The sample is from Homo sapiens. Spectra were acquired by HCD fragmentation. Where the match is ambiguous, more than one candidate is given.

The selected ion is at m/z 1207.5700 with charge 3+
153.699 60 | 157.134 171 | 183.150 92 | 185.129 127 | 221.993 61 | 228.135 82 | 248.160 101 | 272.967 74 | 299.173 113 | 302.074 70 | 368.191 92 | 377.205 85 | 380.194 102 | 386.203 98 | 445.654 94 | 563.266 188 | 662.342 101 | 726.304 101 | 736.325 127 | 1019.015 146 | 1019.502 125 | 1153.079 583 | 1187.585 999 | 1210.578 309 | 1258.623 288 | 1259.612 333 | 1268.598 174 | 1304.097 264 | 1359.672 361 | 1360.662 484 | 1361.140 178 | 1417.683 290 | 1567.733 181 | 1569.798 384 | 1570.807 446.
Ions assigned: {"248.160": "y2 +TK", "377.205": "y3 +E", "563.266": "y5 +AD", "662.342": "y6 +V", "1019.502": "y9 +EVE", "1187.585": "y11 +PA", "1258.623": "y12 +A", "1359.672": "y13 +T", "1569.798": "y15 +PI", "1153.079": "y23^2", "1210.578": "y24^2 +D", "1361.140": "y27^2 +N[+0.9840]AD", "1417.683": "y28^2 +L", "1567.733": "y31^2 +NGE", "185.129": "b2 +AL", "299.173": "b3 +N", "386.203": "b4 +S", "1259.612": "y25-NH3^2", "368.191": "b4-H2O", "157.134": "a2", "228.135": "int(LN)", "1570.807": "y15 M+1"}
Call: ALNSTNGELN[+0.9840]ADDPTAGHSNAPITAPAEVEVADETK [more likely than not] or ALNSTN[+0.9840]GELNADDPTAGHSNAPITAPAEVEVADETK [less likely] or ALNSTNGELNADDPTAGHSN[+0.9840]APITAPAEVEVADETK [less likely]
Too few site-determining ions to place the modification firmly.
From protein: Casein kinase I isoform gamma-2 (CSNK1G2, P78368)